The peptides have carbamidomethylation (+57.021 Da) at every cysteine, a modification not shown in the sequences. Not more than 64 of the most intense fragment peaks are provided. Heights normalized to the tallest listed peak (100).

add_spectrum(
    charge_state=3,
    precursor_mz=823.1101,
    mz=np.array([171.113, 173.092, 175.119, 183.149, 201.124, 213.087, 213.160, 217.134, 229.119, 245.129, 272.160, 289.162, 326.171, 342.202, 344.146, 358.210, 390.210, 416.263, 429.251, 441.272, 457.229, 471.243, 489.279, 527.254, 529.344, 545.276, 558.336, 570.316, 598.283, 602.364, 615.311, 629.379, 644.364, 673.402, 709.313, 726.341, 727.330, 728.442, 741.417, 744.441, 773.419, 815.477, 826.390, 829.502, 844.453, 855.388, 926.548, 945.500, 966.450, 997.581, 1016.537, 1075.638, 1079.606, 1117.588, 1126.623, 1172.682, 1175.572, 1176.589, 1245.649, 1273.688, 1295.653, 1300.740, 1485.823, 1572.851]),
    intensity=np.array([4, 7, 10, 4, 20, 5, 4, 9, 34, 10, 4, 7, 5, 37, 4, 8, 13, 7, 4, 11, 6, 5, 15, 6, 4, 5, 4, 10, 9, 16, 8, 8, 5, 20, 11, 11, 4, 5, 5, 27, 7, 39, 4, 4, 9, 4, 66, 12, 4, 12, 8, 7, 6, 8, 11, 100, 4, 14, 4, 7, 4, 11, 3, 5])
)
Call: DLIVEPDLSNAQPFLAAALVTGGR (confident, 99%)
Chemical formula: C110H179N29O35
Residues whose order the peaks leave open: D1-L2, P6-L8, N10-A11, F14-L15
Peak labels: 175.119 -> y(1), 201.124 -> a(2), 213.087 -> int. PD, 213.160 -> int. IV, 217.134 -> int. PF-CO, 229.119 -> b(2), 245.129 -> int. PF, 289.162 -> y(3), 326.171 -> int. VEP, 342.202 -> b(3), 390.210 -> y(4), 429.251 -> int. PFLA, 441.272 -> b(4), 489.279 -> y(5), 570.316 -> b(5), 598.283 -> int. PDLSNA, 602.364 -> y(6), 673.402 -> y(7), 744.441 -> y(8), 815.477 -> y(9), 1075.638 -> y(11), 1172.682 -> y(12), 1295.653 -> b(12), 1300.740 -> y(13), 1485.823 -> y(15), 1572.851 -> y(16)

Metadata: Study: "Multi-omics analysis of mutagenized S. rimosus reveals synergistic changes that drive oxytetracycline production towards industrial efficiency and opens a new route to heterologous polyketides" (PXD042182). Organism(s): Streptomyces rimosus subsp. rimosus. Recorded for this sample: material: cells. Proteolysis: trypsin. The mass spectrometer used for acquisition was Q Exactive HF. The software merged each recognised isotope cluster into one peak at charge 1.